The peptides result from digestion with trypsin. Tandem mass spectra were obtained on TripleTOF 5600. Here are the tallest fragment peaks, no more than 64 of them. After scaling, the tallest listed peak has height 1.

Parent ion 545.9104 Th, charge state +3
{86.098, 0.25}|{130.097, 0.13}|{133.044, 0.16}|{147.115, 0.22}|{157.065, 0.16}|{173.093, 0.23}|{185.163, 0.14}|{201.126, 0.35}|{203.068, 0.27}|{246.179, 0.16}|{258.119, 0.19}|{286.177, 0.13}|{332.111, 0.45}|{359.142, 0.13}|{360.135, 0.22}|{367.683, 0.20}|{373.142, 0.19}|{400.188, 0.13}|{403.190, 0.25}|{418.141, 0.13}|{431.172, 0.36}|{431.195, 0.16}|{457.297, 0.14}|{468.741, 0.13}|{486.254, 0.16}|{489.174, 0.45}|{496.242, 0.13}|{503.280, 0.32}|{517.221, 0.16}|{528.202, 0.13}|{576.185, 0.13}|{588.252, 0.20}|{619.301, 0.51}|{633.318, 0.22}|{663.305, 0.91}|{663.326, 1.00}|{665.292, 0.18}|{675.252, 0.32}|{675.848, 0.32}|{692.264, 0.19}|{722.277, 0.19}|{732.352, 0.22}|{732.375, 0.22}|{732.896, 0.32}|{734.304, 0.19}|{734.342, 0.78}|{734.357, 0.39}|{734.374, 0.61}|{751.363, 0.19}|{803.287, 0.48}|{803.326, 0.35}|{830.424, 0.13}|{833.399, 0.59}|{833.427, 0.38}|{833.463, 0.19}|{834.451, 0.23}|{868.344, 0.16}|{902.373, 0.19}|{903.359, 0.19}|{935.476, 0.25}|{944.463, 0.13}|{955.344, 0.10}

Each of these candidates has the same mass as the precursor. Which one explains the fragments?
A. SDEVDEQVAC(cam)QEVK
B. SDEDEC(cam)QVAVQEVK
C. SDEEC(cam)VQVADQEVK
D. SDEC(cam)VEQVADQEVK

SDEVDEQVAC(cam)QEVK, listed as A.

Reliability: 99%
Fragment annotation: [(133.044, "immonium C(cam)"), (147.115, "y1"), (203.068, "b2"), (246.179, "y2"), (332.111, "b3"), (360.135, "int. AC(cam)Q"), (367.683, "y6++"), (418.141, "int. C(cam)QE"), (431.172, "b4"), (486.254, "y4-NH3"), (503.280, "y4"), (528.202, "b5-H2O"), (663.305, "y5"), (675.252, "b6"), (734.357, "y6"), (803.326, "b7"), (833.427, "y7"), (902.373, "b8"), (944.463, "y8-NH3")]